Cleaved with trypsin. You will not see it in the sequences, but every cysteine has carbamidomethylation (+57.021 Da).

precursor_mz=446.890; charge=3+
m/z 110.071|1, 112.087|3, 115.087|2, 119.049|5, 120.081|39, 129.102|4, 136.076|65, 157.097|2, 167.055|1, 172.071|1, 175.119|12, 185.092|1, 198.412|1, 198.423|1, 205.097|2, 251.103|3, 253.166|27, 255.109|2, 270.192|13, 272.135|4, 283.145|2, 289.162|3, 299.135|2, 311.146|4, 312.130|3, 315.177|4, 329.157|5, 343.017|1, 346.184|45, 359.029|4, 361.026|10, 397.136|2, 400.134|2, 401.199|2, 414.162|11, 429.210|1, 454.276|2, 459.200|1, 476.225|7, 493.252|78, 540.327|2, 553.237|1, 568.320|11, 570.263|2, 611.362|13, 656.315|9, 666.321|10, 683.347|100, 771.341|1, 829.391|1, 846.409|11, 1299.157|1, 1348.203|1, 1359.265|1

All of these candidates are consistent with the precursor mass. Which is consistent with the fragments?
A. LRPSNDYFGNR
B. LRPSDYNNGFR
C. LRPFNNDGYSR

A - LRPSNDYFGNR. Matching b and y ions: 11 for A, 5 for B and 4 for C.

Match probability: 99%
Identified fragments: 112.087 (imm. R-NH3); 120.081 (imm. F); 136.076 (imm. Y); 157.097 (internal PS-CO); 172.071 (internal GN); 175.119 (y1+); 185.092 (internal PS); 205.097 (internal FG); 253.166 (b2-NH3+); 270.192 (b2+); 272.135 (y2-NH3+); 289.162 (y2+); 299.135 (internal PSN); 329.157 (y3-NH3+); 346.184 (y3+); 414.162 (internal PSND); 454.276 (b4+); 476.225 (y4-NH3+); 493.252 (y4+); 540.327 (a5+); 568.320 (b5+); 656.315 (y5+); 666.321 (b6-NH3+); 683.347 (b6+); 771.341 (y6+); 829.391 (b7-NH3+); 846.409 (b7+)